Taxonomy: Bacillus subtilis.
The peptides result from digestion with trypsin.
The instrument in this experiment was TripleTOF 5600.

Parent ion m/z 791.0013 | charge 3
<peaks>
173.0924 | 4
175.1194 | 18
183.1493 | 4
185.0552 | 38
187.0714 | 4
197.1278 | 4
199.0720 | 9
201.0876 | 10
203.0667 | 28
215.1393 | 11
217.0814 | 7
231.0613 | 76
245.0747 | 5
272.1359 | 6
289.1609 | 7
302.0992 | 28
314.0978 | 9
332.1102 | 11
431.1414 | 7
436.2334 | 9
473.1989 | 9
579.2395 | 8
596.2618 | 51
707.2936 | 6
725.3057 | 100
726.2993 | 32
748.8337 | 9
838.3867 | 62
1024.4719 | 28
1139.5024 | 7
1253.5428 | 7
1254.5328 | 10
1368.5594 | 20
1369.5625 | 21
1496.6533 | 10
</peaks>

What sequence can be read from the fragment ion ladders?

The precursor is at m/z 791.0013, its charge is 3+, and its neutral mass is 2369.982 Da.

Start at 19.018 (water plus a proton) and follow the y series from the C-terminus:
y1 175.1194: +156.1016 = R
y2 289.1609: +114.0415 = N
y3 436.2334: +147.0725 = F
y4 596.2618: +160.0284 = C(+57.02)
y5 725.3057: +129.0439 = E
y6 838.3867: +113.0810 = L/I
y7 1024.4719: +186.0852 = W
y8 1139.5024: +115.0305 = D
y9 1253.5428: +114.0404 = N
y10 1368.5594: +115.0166 = D
y11 1496.6533: +128.0939 = K
Gap from the last y ion to MH+: 874.34 = a gap, left open

The b series goes from the N-terminus, and its starting value is a proton (1.007):
b2 231.0613: +230.0540 = tentatively D + D
b3 302.0992: +71.0379 = A
b4 431.1414: +129.0422 = E

Across the two ladders, b 431.1414 to the complement of y 1496.6533: 444.20 = a gap, left open

Partial sequence: [230.0540]AE[444.20]KDNDWLEC[Carbamidomethyl]FNR. Mass does not tell L from I, so L stands for either.

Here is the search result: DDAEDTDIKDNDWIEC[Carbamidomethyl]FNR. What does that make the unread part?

DD weighs 230.054, for the gap of 230.0540.
DTDI weighs 444.186, for the gap of 444.20.
The whole peptide comes to 2369.971 Da, against 2369.982 measured.

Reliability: firm, 99%
Labelled peaks: 725.3057 = y5 | 231.0613 = b2 | 838.3867 = y6 | 596.2618 = y4 | 1024.4719 = y7 | 302.0992 = b3 | 203.0667 = a2 | 1369.5625 = y10 isotope | 1368.5594 = y10 | 175.1194 = y1 | 332.1102 = internal DTD | 201.0876 = internal AE | 1496.6533 = y11 | 436.2334 = y3 | 199.0720 = internal DT-H2O | 314.0978 = internal DTD-H2O | 748.8337 = y11^2+ | 473.1989 = internal KDND | 579.2395 = y4-NH3 | 1139.5024 = y8 | 1253.5428 = y9 | 289.1609 = y2 | 217.0814 = internal DT | 431.1414 = b4 | 707.2936 = y5-H2O | 272.1359 = y2-NH3 | 245.0747 = internal ED | 173.0924 = internal AE-CO | 187.0714 = internal DA